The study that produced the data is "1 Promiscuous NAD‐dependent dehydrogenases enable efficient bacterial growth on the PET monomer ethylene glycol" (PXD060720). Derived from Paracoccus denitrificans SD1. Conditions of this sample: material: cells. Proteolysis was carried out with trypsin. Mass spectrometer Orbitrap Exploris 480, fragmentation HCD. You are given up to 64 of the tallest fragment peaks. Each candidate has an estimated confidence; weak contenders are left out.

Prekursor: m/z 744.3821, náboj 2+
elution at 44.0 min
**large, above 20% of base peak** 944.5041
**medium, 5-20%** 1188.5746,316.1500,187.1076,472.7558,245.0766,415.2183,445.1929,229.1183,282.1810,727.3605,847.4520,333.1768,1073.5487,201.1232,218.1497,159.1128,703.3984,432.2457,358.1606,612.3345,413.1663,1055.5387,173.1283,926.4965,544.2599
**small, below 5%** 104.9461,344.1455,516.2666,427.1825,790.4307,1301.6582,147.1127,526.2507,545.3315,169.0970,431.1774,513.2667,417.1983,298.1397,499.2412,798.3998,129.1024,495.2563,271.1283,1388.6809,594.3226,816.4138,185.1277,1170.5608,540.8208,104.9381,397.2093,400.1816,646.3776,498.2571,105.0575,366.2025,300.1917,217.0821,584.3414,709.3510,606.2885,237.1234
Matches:
1. VSLDEPGSGTLVDAK | firm
Theoretical neutral mass: 1486.7515 Da; Mass error: -1.2 ppm; Bonds covered: 14 of 14; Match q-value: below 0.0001; Protein: TRAP transporter solute receptor, TAXI family (Pden_0664, A1AZT2); Location: 153-167; Organism: Paracoccus denitrificans; Observed mass: 1486.750 Da; Order taken from the database: none
Peaks accounted for:
mz,ion
147.11,y1
218.15,y2
333.18,y3
432.25,y4
545.33,y5
646.38,y6
703.40,y7
790.43,y8
847.45,y9
944.50,y10
472.76,y10^2
1073.55,y11
1188.57,y12
1301.66,y13
1388.68,y14
187.11,b2
300.19,b3
415.22,b4
544.26,b5
129.10,y1-H2O
201.12,y2-NH3
316.15,y3-NH3
926.50,y10-H2O
1055.54,y11-H2O
1170.56,y12-H2O
169.10,b2-H2O
282.18,b3-H2O
397.21,b4-H2O
526.25,b5-H2O
159.11,a2
516.27,a5
217.08,internal DE-CO
229.12,internal LD
245.08,internal DE
358.16,internal LDE
400.18,internal PGSGT
445.19,internal SLDE
513.27,internal PGSGTL